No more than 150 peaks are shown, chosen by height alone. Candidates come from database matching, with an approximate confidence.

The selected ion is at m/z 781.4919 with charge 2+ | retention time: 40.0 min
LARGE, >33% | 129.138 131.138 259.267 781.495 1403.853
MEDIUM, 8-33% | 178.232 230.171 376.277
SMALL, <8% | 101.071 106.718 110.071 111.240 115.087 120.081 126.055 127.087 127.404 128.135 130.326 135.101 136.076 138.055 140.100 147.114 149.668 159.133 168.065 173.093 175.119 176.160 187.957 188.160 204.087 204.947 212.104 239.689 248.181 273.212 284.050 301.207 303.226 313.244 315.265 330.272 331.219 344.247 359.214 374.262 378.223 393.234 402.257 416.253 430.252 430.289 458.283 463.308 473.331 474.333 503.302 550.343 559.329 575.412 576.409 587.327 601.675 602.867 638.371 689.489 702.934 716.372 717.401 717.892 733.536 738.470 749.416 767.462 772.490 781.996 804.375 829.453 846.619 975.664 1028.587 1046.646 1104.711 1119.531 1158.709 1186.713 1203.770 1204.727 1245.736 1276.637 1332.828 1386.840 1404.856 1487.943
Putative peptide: (+229.16)-EVEELK(+229.16)K(+229.16)
ID confidence: 99%
Elemental formula: C62[13C]12H127N12[15N]3O20 | Matched intensity: 44% | Backbone bonds with an ion: 6 of 6 | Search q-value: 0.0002 | Protein's organism: Bacillus subtilis | Measured neutral mass: 1560.969 Da | Residues the ladder does not order: none
Annotated peaks: 376.277 y1 +K(+229.16), 733.536 y2 +K(+229.16), 846.619 y3 +L, 975.664 y4 +E, 1104.711 y5 +E, 1203.770 y6 +V, 359.214 b1 +(+229.16)-E, 458.283 b2 +V, 587.327 b3 +E, 716.372 b4 +E, 829.453 b5 +L, 1186.713 b6 +K(+229.16), 331.219 a1, 430.289 a2, 559.329 a3, 772.490 precursor-H2O 2+, 781.495 precursor 2+, 230.171 cleaved tag, 128.135 reporter, 129.138 reporter, 131.138 reporter, 781.996 precursor 2+ isotope

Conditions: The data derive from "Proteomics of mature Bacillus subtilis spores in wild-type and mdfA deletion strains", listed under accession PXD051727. The sample originates from Bacillus subtilis PY79. Conditions of this sample: strain: PY79; material: mature spores; extract: high pH reversed-phase peptide fraction; fraction: 3. Peptides were produced with trypsin as the protease. These spectra were measured on Orbitrap Fusion.